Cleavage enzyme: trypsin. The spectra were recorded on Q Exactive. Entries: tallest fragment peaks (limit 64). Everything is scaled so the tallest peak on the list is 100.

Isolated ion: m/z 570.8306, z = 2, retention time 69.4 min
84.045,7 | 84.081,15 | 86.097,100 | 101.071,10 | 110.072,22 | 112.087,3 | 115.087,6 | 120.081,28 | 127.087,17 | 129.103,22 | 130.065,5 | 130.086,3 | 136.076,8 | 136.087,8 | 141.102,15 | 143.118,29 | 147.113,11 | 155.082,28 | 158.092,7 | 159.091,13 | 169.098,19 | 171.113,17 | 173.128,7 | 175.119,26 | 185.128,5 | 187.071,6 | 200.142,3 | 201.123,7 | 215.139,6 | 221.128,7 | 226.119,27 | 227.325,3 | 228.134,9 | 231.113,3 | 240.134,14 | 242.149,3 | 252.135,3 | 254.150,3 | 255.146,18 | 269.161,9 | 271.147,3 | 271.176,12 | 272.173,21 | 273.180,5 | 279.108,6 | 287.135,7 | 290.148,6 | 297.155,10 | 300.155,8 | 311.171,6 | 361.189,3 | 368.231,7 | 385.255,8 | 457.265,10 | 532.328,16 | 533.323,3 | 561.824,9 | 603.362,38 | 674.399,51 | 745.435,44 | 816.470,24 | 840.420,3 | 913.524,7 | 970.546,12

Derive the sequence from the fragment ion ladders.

The precursor at m/z 570.8306, charge 2+, has a neutral mass of 1139.647 Da.

y ions, from the C-terminus, starting at water plus a proton (19.018):
y1 175.119: +156.101 = R
y2 272.173: +97.054 = P
y3 385.255: +113.082 = L/I
y4 532.328: +147.073 = F
y5 603.362: +71.034 = A
y6 674.399: +71.037 = A
y7 745.435: +71.036 = A
y8 816.470: +71.035 = A
y9 913.524: +97.054 = P
y10 970.546: +57.022 = G
Last y -> MH+ (whole peptide): 170.11 = a gap consistent with A + V, or G + L/I

The b ions, taken from the N-terminus, build up from a proton (1.007):
b2 171.113: +170.106 = a gap consistent with A + V, or G + L/I
b3 228.134: +57.021 = G

Reading, N- to C-terminus: [170.106]GPAAAAFLPR (unresolved stretches are given as masses). Read L as L or I.

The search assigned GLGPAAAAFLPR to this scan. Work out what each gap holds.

- GL: calculated 170.106, observed 170.106
Calculated mass 1139.645 Da; observed 1139.647 Da.

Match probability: 99%
Ion assignments: 86.10 [Imm-L/I], 112.09 [Imm-R-NH3], 120.08 [Imm-F], 127.09 [internal GP-CO], 141.10 [internal PA-CO], 143.12 [a2], 155.08 [internal GP], 158.09 [y1-NH3], 169.10 [internal PA], 171.11 [b2], 175.12 [y1], 200.14 [a3], 226.12 [internal GPA], 228.13 [b3], 240.13 [internal PAA], 255.15 [y2-NH3], 272.17 [y2], 290.15 [internal AAF], 297.16 [internal GPAA], 311.17 [internal PAAA], 361.19 [internal AAAF], 368.23 [y3-NH3], 385.26 [y3], 457.27 [y9++], 532.33 [y4], 561.82 [parent-H2O++], 603.36 [y5], 674.40 [y6], 745.44 [y7], 816.47 [y8], 913.52 [y9], 970.55 [y10]